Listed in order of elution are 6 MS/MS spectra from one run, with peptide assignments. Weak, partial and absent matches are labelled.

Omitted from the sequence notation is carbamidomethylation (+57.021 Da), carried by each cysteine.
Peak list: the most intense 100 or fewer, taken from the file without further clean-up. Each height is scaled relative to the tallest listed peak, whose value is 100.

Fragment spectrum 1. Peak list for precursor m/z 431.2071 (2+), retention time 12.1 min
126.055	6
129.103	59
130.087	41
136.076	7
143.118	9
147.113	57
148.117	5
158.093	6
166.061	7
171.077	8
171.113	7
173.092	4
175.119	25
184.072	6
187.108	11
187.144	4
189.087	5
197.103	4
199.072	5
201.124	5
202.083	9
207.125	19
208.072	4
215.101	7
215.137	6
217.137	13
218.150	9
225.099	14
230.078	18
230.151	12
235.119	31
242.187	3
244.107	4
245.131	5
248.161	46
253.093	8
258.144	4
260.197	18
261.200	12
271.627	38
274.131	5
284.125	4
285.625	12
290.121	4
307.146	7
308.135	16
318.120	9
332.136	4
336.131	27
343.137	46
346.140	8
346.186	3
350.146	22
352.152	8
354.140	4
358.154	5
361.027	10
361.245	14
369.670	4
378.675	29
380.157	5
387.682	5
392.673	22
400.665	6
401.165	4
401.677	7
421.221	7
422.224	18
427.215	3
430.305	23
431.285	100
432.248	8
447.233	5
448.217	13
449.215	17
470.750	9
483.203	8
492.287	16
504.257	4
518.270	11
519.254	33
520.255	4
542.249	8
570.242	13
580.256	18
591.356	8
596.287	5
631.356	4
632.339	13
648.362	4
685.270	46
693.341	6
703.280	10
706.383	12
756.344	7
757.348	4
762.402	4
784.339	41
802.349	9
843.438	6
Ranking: no reliable match
Measured neutral mass: 860.400 Da
Part of the spectrum fits: ESHPHDVMITK/3 at m/z 431.88, with 147.113 -> y1 | 248.161 -> y2 | 354.140 -> b3 | 361.245 -> y3 | 492.287 -> y4 | 591.356 -> y5 | 703.280 -> b6 | 706.383 -> y6 | 802.349 -> b7 | 843.438 -> y7

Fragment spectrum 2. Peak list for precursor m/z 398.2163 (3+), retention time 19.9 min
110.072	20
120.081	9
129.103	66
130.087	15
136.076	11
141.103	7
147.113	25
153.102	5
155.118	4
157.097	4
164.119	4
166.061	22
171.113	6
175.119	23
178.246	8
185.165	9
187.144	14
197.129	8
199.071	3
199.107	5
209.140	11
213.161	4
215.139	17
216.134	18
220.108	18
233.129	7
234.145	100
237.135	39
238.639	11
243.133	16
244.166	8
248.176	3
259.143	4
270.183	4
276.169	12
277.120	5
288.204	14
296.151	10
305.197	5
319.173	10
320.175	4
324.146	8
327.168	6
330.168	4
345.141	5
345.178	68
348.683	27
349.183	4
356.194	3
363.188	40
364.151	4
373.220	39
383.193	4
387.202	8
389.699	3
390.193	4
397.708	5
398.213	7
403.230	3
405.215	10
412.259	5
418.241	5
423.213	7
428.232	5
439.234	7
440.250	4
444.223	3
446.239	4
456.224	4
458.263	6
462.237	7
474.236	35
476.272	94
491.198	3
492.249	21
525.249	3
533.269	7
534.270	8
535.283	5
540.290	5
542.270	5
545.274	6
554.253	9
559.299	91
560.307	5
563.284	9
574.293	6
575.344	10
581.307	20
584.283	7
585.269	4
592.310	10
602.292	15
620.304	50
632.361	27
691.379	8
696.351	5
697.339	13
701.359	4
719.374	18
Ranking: unknown
Measured neutral mass: 1191.627 Da

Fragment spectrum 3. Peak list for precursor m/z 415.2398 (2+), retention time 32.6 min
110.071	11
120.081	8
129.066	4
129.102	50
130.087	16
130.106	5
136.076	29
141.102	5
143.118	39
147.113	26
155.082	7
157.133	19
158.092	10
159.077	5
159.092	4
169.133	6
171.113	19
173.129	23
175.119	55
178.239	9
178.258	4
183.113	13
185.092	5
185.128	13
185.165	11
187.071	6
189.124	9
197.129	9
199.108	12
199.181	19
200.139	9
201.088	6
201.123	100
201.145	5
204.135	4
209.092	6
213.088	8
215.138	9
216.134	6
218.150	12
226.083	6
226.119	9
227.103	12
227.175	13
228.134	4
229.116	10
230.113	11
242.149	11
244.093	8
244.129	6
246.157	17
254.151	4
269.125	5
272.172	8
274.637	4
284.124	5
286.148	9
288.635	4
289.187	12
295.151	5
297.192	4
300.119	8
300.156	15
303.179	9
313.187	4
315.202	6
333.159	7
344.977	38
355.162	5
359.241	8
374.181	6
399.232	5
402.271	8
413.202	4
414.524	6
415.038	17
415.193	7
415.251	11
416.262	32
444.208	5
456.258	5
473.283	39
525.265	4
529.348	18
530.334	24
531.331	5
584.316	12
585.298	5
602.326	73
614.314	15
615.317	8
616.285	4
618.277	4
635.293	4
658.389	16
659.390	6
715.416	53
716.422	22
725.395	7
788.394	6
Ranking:
- EAVGALAAK, 0.80
Measured neutral mass: 828.465 Da
Marked peaks: 129.102 -> y1-H2O | 130.087 -> y1-NH3 | 130.106 -> y1-H2O isotope | 147.113 -> y1 | 200.139 -> y2-H2O | 201.088 -> b2 | 201.123 -> y2-NH3 | 218.150 -> y2 | 289.187 -> y3 | 300.156 -> b3 | 315.202 -> y7++ | 402.271 -> y4 | 530.334 -> y6
Likely interfering peptide: DLENIAR/2 at m/z 415.72, with 175.119 -> y1 | 246.157 -> y2 | 359.241 -> y3 | 473.283 -> y4 | 602.326 -> y5 | 715.416 -> y6

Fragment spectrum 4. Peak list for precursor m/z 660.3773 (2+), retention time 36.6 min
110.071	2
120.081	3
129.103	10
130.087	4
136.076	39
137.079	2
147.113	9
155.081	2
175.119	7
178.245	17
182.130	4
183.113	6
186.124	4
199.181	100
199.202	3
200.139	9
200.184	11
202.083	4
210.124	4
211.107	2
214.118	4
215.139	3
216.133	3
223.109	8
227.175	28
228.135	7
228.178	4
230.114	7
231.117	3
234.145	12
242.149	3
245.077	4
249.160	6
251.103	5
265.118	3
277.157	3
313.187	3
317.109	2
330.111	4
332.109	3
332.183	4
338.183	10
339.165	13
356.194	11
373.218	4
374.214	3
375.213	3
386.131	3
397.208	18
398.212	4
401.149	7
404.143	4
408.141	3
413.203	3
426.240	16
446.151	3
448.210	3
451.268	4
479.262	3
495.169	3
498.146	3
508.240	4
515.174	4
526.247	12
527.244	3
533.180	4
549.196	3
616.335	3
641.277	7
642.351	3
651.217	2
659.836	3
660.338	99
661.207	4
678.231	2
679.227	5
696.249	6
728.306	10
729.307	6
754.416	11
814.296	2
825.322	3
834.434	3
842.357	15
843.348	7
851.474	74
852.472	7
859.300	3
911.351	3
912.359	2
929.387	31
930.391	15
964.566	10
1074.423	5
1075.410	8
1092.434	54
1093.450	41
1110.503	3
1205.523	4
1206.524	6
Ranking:
- QVQLPPGQVPTR, 0.85
Measured neutral mass: 1318.740 Da
Order not shown by the fragments: Q1-V2, P6-V9, P10-T11
Marked peaks: 175.119 -> y1 | 200.139 -> a2 | 210.124 -> b2-H2O | 211.107 -> b2-NH3 | 228.135 -> b2 | 338.183 -> b3-H2O | 339.165 -> b3-NH3 | 356.194 -> b3 | 373.218 -> y3 | 426.240 -> y8++ | 451.268 -> b4-H2O | 479.262 -> internal PPGQV | 754.416 -> y7 | 851.474 -> y8 | 852.472 -> y8 isotope | 964.566 -> y9

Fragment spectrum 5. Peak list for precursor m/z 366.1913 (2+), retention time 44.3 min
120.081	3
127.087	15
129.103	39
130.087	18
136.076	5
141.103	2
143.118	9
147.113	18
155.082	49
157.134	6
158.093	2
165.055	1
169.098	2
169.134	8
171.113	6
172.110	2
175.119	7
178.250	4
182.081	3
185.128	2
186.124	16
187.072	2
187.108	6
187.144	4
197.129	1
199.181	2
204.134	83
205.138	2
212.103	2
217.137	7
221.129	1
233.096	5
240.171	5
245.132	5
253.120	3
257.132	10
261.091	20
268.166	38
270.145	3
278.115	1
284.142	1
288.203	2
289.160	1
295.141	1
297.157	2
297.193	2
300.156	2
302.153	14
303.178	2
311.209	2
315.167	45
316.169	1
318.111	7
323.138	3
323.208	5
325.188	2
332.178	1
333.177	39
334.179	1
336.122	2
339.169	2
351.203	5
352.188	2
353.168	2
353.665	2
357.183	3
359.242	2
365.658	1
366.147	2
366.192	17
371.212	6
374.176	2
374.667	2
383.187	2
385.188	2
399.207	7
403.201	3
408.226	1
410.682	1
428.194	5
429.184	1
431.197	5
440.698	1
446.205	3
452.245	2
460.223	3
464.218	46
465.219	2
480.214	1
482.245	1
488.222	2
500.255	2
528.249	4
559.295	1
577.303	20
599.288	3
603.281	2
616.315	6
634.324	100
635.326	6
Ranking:
- IASGGGGGR, 0.30
Measured neutral mass: 730.368 Da
Marked peaks: 157.134 -> a2 | 158.093 -> y1-NH3 | 175.119 -> y1 | 185.128 -> b2 | 289.160 -> y3 | 357.183 -> p-H2O++ | 366.192 -> p++ | 403.201 -> y5 | 460.223 -> y6 | 482.245 -> b7-H2O | 500.255 -> b7

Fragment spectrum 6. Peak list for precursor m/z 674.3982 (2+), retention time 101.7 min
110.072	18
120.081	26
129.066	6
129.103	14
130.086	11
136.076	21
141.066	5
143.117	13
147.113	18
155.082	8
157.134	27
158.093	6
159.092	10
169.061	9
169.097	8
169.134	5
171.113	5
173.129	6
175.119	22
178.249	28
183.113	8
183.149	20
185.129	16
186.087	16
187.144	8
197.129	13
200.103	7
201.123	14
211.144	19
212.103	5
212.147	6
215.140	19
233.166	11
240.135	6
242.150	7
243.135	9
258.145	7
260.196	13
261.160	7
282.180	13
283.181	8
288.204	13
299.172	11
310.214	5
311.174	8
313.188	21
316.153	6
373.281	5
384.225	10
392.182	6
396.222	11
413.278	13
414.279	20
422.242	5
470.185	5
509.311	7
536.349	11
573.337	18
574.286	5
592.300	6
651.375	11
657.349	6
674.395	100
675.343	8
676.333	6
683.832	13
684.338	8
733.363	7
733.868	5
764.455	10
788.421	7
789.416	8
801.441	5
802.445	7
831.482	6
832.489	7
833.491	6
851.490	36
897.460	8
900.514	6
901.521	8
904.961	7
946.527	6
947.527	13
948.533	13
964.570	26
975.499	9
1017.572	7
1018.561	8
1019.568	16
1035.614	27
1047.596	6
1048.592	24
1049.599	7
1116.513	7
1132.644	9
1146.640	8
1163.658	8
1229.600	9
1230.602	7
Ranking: not identified
Measured neutral mass: 1346.782 Da

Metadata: Sample species: Moorella thermoacetica ATCC 39073. Sample details: strain: ATCC 39073. Proteins were digested with trypsin. These are HCD spectra acquired on Orbitrap Fusion Lumos.